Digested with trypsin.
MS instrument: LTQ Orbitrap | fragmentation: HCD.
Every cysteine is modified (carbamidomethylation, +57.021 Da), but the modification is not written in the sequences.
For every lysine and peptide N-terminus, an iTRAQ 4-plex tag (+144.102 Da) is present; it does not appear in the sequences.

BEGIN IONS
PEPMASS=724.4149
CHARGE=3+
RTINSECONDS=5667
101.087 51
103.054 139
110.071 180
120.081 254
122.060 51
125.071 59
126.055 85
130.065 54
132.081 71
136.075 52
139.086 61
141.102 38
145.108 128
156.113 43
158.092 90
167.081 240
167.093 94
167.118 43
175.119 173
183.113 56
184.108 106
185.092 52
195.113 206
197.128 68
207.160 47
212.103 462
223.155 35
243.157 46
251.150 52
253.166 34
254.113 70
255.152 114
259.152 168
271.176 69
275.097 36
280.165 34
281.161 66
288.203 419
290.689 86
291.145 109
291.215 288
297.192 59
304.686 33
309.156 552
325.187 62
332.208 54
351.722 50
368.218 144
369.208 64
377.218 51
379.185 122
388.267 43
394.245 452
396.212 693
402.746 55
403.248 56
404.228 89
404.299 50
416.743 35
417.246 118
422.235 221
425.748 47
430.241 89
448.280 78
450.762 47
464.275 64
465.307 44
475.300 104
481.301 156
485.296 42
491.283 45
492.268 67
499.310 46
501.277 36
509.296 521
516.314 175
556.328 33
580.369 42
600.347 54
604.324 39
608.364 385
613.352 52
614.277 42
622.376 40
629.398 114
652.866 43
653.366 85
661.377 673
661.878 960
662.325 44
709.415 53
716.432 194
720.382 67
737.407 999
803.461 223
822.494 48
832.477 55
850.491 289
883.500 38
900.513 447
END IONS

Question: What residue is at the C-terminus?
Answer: The residue is arginine (R).

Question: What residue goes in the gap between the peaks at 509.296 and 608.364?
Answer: The peaks are 99.068 apart, matching valine (V) with residue mass 99.068.

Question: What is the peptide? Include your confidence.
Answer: NHLVEIPPNLPSSLVELR [99%]

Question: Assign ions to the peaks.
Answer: 737.407 (b5), 661.878 (y12++ isotope), 396.212 (b2), 661.377 (y12++), 309.156 (int. PPN), 509.296 (b3), 212.103 (int. PN), 900.513 (y8), 288.203 (y2), 608.364 (b4), 850.491 (b6), 167.081 (int. PS-H2O), 803.461 (y7), 195.113 (int. PP), 716.432 (y6), 110.071 (imm H), 516.314 (y4), 175.119 (y1), 259.152 (b1), 481.301 (a3), 368.218 (a2), 145.108 (cleaved tag), 379.185 (b2-NH3), 417.246 (y3), 629.398 (y5), 255.152 (b3++), 184.108 (int. PN-CO), 158.092 (y1-NH3), 271.176 (y2-NH3), 720.382 (b5-NH3), 492.268 (b3-NH3), 369.208 (b5++), 325.187 (int. PNL), 832.477 (b6-H2O), 709.415 (a5), 185.092 (int. PS), 251.150 (int. HL), 822.494 (a6), 425.748 (b6++), 450.762 (y8++), 491.283 (b3-H2O), 167.118 (int. PP-CO), 652.866 (y12-NH3++), 580.369 (a4), 223.155 (int. HL-CO), 416.743 (b6-H2O++), 304.686 (b4++)

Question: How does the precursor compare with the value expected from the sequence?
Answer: Referenced to the computed m/z of 724.4150, the error is -0.1 ppm.

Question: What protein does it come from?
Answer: Biglycan (BGN, P21810), residues 148 to 165.

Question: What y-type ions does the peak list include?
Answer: y1, y2, y3, y4, y5, y6, y7, y8 and y12.

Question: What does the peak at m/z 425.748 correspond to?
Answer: m/z 425.748, ion b6++, the first 6 residues (NHLVEI), charge 2+.